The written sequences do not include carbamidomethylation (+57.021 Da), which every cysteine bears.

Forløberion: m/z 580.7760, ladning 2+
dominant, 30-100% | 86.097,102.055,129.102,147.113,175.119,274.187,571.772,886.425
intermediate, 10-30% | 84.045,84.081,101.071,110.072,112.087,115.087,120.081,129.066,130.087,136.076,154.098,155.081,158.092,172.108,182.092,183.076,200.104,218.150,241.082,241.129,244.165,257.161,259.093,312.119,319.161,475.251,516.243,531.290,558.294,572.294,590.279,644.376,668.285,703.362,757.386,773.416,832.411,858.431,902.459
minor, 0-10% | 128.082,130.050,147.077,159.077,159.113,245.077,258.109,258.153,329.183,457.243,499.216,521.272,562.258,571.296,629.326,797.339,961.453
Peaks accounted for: y1 (147.11); y2 (218.15); y4 (475.25); y5 (590.28); y6 (703.36); y7 (832.41); y8 (961.45); b2 (200.10); y1-18 (129.10); y1-17 (130.09); y3-17 (329.18); y4-18 (457.24); b2-18 (182.09); b2-17 (183.08); b3-17 (312.12); b6-18 (668.29); b7-18 (797.34); a1 (101.07); a2 (172.11); p-18(2+) (571.77); immonium E-18 (84.05); immonium K-17 (84.08); immonium L/I (86.10); immonium E (102.06)
Sequence: QAEELDEQAK
Certainty: confident
Alternative assignments: none
Error: +1.5 ppm
Bonds covered: 7 of 9
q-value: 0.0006
Protein match: Fatty acid amide hydrolase 1 (faah-1, Q17449)
Protein positions: 113-122
Measured neutral mass: 1159.537 Da
Order not shown by the fragments: Q1-A2, E7-Q8

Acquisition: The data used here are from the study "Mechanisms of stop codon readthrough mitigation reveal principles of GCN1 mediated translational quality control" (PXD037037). The study's record names Caenorhabditis elegans and Homo sapiens. The proteins underwent trypsin digestion. MS/MS on Q Exactive HF, fragmentation by HCD.